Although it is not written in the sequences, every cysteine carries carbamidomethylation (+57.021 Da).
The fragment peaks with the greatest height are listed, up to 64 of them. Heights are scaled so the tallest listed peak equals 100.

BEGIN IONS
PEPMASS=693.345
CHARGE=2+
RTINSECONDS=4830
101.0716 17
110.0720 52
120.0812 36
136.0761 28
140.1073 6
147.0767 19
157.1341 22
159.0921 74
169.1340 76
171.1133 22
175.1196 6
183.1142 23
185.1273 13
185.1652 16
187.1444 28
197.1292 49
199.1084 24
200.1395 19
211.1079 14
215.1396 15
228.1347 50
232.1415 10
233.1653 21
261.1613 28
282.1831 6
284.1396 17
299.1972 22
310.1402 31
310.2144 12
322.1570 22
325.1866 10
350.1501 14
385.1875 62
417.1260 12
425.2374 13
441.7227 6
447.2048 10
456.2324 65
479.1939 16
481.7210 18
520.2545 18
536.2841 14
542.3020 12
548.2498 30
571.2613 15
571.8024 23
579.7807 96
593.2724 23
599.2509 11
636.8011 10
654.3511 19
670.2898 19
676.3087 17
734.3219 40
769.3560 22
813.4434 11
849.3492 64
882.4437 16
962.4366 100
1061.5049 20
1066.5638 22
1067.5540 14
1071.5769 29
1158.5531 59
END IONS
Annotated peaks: {"y1 +R": 175.1196, "y4 +HGS": 456.2324, "y5 +D": 571.2613, "y6 +Y": 734.3219, "y7 +D": 849.3492, "y8 +L": 962.4366, "y8(2+)": 481.7210, "y9 +V": 1061.5049, "y10 +P": 1158.5531, "y10(2+)": 579.7807, "y11(2+) +N": 636.8011, "b2 +LN": 228.1347, "b3 +P": 325.1866, "b2-NH3": 211.1079, "a2": 200.1395, "internal PVL": 310.2144, "internal PVLD": 425.2374, "immonium H": 110.0720, "immonium Y": 136.0761}
Putative peptide: LNPVLDYDHGSR, probability 99%
Modifications: none
Calculated mass: 1384.6735 Da
Explained intensity: 40%
Bond coverage: 9 of 11
Protein match: Matrin-3 (MATR3, P43243)
Location: 196-207
Protein's organism: Homo sapiens
Residues whose order the peaks leave open: H9-S11

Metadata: organism=Homo sapiens. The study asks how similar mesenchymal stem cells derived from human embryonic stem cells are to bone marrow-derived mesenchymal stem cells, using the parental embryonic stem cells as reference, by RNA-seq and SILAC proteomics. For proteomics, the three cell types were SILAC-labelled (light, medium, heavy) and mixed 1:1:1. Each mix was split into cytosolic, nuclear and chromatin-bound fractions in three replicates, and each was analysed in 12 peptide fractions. Sample details: material: cultured cells; method: SILAC triplex (light, medium, heavy), Q Exactive HCD DDA; mixed cell types: embryonic stem cells, embryonic stem cell-derived MSC, bone marrow-derived MSC; extract: cytosolic protein fraction; fraction: 4. Precursor fragmentation: HCD.